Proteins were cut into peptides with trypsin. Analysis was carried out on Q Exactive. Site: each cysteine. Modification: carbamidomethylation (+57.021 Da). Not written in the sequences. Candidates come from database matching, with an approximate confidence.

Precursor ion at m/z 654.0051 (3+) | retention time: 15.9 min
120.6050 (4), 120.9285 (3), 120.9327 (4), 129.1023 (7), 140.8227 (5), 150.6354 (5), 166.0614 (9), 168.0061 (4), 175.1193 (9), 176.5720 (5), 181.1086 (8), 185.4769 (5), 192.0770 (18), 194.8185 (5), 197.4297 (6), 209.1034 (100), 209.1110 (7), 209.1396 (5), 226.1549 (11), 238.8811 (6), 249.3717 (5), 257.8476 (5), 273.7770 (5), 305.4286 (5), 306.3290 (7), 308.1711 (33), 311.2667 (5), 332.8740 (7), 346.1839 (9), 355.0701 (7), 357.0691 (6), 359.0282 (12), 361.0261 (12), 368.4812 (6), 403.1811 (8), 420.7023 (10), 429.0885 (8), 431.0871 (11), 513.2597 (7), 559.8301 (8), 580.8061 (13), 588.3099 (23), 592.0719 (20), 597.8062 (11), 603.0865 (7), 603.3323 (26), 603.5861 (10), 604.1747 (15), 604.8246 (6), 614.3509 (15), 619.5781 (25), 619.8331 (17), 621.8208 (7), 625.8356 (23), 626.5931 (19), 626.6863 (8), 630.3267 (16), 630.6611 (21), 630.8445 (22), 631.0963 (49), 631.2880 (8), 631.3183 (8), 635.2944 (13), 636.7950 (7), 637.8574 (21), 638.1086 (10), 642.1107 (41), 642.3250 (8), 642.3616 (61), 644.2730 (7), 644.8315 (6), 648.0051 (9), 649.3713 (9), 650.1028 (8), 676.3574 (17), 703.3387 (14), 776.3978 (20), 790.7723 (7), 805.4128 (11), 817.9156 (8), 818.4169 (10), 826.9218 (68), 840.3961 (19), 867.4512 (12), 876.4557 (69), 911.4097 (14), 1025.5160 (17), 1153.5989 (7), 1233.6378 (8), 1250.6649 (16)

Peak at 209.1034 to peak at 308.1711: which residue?
Subtraction gives 99.0677, which matches the residue mass of valine (V) (99.0684).

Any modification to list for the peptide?
No.

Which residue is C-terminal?
Arginine, R.

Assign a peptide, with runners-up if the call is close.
{"AHVTAETPKGKHDIEGNR": "99%"}

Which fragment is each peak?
{"y1": 175.1193, "a2": 181.1086, "b2": 209.1034, "PK internal": 226.1549, "b3": 308.1711, "y3": 346.1839, "TAET internal": 403.1811, "y7++": 420.7023, "y9++": 513.2597, "y5": 588.3099, "y11++": 625.8356, "y17+++": 630.3267, "y17+++ isotope": 630.6611, "p-H2O+++": 648.0051, "y12++": 676.3574, "y6": 703.3387, "y14++": 776.3978, "y15-H2O++": 817.9156, "y15-H2O++ isotope": 818.4169, "y15++": 826.9218, "y7": 840.3961, "y16-H2O++": 867.4512, "y16++": 876.4557, "y9": 1025.5160, "y10": 1153.5989, "y11-NH3": 1233.6378, "y11": 1250.6649}